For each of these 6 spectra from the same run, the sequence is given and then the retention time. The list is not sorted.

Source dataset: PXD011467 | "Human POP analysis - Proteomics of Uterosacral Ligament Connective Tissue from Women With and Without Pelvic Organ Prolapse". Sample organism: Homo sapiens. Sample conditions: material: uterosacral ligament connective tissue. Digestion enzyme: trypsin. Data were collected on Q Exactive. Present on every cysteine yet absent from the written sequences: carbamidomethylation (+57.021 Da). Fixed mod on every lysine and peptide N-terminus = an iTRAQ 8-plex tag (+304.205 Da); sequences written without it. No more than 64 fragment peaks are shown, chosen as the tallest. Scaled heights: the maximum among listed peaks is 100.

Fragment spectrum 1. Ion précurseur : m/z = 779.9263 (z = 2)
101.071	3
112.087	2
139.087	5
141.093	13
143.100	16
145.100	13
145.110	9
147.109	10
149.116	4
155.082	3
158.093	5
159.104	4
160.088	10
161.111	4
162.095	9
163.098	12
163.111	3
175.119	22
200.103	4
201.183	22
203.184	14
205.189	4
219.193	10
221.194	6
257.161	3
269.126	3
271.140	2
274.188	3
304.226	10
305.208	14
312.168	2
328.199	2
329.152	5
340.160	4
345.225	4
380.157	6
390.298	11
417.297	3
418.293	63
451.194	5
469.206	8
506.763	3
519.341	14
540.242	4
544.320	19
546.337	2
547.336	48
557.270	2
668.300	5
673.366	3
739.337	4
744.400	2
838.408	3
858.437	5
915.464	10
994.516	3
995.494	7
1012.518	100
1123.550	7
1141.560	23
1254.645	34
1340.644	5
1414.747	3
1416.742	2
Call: LEPGGGAEAQAVR (almost certain)
Assigned peaks: Imm-Q at 101.071, Imm-R-NH3 at 112.087, internal PG at 155.082, y1-NH3 at 158.093, y1 at 175.119, internal AQ at 200.103, y2-NH3 at 257.161, internal PGGG at 269.126, internal AQA at 271.140, y2 at 274.188, y3-NH3 at 328.199, internal PGGGA at 340.160, y3 at 345.225, a1 at 390.298, b1 at 418.293, internal PGGGAE at 469.206, y11²⁺ at 506.763, a2 at 519.341, y5 at 544.320, b2 at 547.336, y6 at 673.366, y7 at 744.400, y9 at 858.437, y10 at 915.464, y11-H2O at 994.516, y11-NH3 at 995.494, y11 at 1012.518, y12-H2O at 1123.550, y12 at 1141.560
Elution time: 29.4 minutes

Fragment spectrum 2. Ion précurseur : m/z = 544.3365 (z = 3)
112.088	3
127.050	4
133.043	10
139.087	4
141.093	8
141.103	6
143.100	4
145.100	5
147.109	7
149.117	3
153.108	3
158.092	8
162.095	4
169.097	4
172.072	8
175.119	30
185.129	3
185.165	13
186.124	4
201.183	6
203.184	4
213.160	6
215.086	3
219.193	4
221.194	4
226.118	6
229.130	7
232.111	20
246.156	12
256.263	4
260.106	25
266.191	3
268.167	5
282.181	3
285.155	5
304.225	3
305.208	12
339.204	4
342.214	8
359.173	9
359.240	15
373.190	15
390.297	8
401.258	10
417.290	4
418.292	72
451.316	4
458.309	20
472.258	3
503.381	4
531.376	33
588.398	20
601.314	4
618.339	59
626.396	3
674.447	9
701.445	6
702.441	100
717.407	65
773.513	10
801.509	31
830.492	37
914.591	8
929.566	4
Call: LLGNVLVCVLAR (almost certain)
Assigned peaks: Imm-R-NH3 at 112.088, Imm-C(cam) at 133.043, y1-NH3 at 158.092, internal GN at 172.072, y1 at 175.119, internal LA at 185.129, internal VL-CO at 185.165, internal VL at 213.160, y2-NH3 at 229.130, internal VC-CO at 232.111, y2 at 246.156, internal VC at 260.106, internal LGN at 285.155, y3-NH3 at 342.214, internal VCV at 359.173, y3 at 359.240, internal LVC at 373.190, a1 at 390.297, b1 at 418.292, y4 at 458.309, internal VLVC at 472.258, a2 at 503.381, b2 at 531.376, b3 at 588.398, y5-NH3 at 601.314, y5 at 618.339, a4 at 674.447, b4 at 702.441, y6 at 717.407, a5 at 773.513, b5 at 801.509, y7 at 830.492, b6 at 914.591, y8 at 929.566
Elution time: 86.0 minutes

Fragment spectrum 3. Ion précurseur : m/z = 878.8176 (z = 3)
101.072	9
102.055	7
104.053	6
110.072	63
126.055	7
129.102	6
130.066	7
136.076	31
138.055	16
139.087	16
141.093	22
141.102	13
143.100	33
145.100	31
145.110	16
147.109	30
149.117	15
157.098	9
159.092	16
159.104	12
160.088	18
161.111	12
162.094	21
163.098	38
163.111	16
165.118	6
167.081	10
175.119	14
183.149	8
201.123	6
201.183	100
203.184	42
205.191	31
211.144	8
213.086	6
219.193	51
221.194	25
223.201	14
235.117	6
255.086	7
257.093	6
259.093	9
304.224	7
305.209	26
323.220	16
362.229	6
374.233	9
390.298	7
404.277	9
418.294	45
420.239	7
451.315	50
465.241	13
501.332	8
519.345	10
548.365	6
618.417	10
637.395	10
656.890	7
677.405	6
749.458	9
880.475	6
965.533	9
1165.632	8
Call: LTVMTDLEDKNEWK (almost certain)
Assigned peaks: Imm-E at 102.055, Imm-M at 104.053, Imm-W at 159.092, cleaved tag at 305.209, a1 at 390.298, b1 at 418.294, y1 at 451.315, b2-H2O at 501.332, b2 at 519.345, b3 at 618.417, y2 at 637.395, y5²⁺ at 656.890, b4 at 749.458, y4 at 880.475, b6 at 965.533
Elution time: 61.1 minutes

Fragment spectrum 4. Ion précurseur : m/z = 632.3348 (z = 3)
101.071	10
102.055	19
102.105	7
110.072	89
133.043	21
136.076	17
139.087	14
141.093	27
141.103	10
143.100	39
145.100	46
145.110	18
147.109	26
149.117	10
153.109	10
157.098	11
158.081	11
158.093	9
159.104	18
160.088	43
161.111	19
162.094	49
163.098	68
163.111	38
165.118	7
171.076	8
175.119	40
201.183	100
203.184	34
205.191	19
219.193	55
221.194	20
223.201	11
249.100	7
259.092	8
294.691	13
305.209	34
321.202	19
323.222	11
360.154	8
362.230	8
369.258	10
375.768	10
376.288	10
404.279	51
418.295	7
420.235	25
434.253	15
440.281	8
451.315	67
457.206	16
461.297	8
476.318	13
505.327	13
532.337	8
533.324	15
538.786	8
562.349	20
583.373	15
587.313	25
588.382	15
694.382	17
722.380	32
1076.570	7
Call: VTGCPPFDEHK (almost certain)
Assigned peaks: Imm-E at 102.055, Imm-H at 110.072, Imm-C(cam) at 133.043, y2²⁺ at 294.691, cleaved tag at 305.209, internal PFD at 360.154, a1 at 376.288, b1 at 404.279, y1 at 451.315, internal PPFD at 457.206, b2 at 505.327, y6²⁺ at 538.786, b3 at 562.349, y7²⁺ at 587.313, y2 at 588.382, a4 at 694.382, b4 at 722.380, y6 at 1076.570
Elution time: 33.2 minutes

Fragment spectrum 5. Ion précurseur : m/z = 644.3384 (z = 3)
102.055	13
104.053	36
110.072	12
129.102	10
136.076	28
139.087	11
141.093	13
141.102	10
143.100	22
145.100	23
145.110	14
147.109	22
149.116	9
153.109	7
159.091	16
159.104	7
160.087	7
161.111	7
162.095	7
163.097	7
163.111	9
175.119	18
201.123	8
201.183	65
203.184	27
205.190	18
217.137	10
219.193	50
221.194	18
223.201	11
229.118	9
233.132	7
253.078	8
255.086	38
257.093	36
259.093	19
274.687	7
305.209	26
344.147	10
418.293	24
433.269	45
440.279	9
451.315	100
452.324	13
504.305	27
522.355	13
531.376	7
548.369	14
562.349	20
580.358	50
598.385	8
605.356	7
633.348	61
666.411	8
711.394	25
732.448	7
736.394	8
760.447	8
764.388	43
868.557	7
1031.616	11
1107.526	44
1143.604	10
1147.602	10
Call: QAEMLDDLMEK (almost certain)
Assigned peaks: Imm-E at 102.055, Imm-M at 104.053, cleaved tag at 305.209, b1 at 433.269, y1 at 451.315, b2 at 504.305, y2-H2O at 562.349, y2 at 580.358, a3 at 605.356, b3 at 633.348, y3 at 711.394, a4 at 736.394, b4 at 764.388, b7 at 1107.526
Elution time: 59.6 minutes

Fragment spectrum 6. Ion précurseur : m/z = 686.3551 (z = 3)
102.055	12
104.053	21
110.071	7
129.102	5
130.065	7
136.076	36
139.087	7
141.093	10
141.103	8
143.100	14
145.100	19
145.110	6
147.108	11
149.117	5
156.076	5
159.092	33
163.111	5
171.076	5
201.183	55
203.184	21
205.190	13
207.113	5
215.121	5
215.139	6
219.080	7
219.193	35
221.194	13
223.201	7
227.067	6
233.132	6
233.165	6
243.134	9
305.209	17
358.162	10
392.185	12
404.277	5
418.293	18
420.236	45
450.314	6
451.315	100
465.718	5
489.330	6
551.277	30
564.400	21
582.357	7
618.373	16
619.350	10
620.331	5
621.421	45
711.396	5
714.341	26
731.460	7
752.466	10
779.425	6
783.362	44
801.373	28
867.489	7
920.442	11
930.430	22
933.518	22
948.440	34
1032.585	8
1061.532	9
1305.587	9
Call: DMYSFLEDMGLK (almost certain)
Assigned peaks: Imm-E at 102.055, Imm-M at 104.053, Imm-Y at 136.076, internal LE-CO at 215.139, internal LE at 243.134, cleaved tag at 305.209, internal LED at 358.162, b1 at 420.236, y1 at 451.315, b2 at 551.277, y2 at 564.400, y8-NH3²⁺ at 620.331, y3 at 621.421, b3 at 714.341, y4 at 752.466, b4-H2O at 783.362, b4 at 801.373, y5 at 867.489, a5 at 920.442, b5-H2O at 930.430, b5 at 948.440, b6 at 1061.532, b8 at 1305.587
Elution time: 82.1 minutes